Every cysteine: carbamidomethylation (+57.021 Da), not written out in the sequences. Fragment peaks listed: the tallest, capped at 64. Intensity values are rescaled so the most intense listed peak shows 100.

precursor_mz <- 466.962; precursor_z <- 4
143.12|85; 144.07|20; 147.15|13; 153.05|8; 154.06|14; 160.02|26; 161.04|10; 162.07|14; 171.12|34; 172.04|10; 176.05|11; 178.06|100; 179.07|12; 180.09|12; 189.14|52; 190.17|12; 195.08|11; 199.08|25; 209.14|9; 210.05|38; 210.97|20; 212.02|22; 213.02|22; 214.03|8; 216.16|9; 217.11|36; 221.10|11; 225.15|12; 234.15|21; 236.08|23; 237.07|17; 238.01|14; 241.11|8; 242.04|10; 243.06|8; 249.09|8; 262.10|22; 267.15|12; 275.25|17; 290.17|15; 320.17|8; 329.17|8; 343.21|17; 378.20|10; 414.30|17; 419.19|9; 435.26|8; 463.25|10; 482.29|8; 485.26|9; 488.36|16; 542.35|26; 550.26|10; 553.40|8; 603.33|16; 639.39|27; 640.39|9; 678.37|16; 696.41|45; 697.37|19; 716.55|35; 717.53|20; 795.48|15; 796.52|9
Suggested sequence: AVCEESQEHVGPGGGHSK (confident)
Modifications: only the fixed ones
Cleavages seen: 8 of 17
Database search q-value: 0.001
Precursor neutral mass: 1863.819 Da
Residues the ladder does not order: A1-V2, C3-H9, G14-H16
Peak identities: 143.12 a2, 696.41 y8, 171.12 b2, 639.39 y7, 542.35 y6, 234.15 y2, 697.37 y8 13C, 678.37 y8-H2O, 795.48 y9, 147.15 y1, 216.16 y2-H2O, 485.26 y5, 640.39 y7 13C, 796.52 y9 13C

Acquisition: Cleaved with trypsin. Frag. method: HCD. Fragment masses are of low resolution, good to about 0.5 m/z.